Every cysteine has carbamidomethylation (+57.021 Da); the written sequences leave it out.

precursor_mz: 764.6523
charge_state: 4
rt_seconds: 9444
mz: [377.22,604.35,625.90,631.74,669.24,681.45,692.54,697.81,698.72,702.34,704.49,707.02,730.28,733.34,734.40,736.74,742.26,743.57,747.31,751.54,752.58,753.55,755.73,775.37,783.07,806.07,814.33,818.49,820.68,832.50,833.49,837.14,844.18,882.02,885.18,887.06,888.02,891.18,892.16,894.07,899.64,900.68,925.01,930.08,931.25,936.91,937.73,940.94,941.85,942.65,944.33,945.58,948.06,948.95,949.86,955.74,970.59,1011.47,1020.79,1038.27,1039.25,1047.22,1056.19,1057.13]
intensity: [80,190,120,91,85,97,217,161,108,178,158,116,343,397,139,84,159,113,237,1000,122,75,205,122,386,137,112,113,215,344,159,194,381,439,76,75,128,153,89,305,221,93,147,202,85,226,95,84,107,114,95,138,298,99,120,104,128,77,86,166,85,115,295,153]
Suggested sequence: no peptide assigned

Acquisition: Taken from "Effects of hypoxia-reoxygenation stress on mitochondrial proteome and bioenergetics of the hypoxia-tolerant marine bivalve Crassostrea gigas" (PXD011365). The sample was prepared from Magallana gigas. Proteolytic enzyme: trypsin. Fragmentation type: CID. Fragments were measured at unit resolution, so match them within 0.5 m/z.